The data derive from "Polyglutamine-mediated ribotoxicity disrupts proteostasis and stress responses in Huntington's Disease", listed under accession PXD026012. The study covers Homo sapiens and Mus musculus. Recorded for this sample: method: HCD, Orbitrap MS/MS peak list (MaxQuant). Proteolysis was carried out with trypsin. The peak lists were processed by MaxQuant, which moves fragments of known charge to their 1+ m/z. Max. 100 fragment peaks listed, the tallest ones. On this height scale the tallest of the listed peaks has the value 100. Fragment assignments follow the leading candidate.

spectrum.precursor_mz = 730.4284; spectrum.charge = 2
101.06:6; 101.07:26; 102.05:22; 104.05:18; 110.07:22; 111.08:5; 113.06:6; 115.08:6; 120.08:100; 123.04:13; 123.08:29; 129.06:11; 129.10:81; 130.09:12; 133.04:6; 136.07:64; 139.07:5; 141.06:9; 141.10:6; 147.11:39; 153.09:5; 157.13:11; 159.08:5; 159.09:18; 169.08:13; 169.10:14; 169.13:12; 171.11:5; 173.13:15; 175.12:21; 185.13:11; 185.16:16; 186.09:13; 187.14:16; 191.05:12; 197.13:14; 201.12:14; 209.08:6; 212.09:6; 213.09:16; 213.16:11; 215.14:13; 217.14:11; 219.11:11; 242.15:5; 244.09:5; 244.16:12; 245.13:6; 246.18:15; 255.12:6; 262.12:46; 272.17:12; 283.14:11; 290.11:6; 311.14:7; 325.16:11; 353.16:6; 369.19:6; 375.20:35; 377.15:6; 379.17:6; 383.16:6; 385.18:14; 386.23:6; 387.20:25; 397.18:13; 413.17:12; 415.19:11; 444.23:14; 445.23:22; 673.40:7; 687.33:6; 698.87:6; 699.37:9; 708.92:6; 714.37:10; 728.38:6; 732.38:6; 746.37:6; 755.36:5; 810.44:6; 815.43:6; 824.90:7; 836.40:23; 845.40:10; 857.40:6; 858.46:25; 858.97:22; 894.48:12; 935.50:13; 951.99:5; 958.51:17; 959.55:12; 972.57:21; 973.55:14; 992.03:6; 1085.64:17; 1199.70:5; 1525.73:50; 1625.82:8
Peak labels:
ion	m/z
Imm-F	120.08
y1-H2O	129.10
b2	262.12
y1	147.11
b3	375.20
Imm-Q	101.07
Imm-E	102.05
y8	972.57
y9	1085.64
y2	246.18
y1-NH3	130.09
y11++	673.40
b7-NH3	857.40
b6	746.37
Potential peptides:
1. (carb)-AFLIEEQKIVVK, fair